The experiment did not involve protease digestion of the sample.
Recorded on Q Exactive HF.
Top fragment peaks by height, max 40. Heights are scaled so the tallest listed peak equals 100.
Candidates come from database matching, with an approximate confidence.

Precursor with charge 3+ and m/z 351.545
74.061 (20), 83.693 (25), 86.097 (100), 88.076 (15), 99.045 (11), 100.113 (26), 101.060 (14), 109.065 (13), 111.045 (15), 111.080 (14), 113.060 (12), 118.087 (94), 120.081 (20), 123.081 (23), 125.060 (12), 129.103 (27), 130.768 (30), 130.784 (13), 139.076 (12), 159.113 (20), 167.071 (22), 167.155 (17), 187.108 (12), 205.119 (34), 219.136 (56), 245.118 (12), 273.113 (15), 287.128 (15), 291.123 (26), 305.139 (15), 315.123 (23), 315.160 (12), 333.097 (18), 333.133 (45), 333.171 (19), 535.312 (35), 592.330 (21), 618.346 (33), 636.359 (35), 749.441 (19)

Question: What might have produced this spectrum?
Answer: {"RLQHTLVSV": "99%"}

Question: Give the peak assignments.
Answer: 74.061 = T immonium, 86.097 = L/I immonium, 118.087 = y1, 187.108 = y2-H2O, 205.119 = y2, 535.312 = b4, 618.346 = b5-H2O, 636.359 = b5, 749.441 = b6

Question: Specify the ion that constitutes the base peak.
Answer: The peak at m/z 86.097 is the ion L/I immonium, which here means the immonium ion of leucine or isoleucine.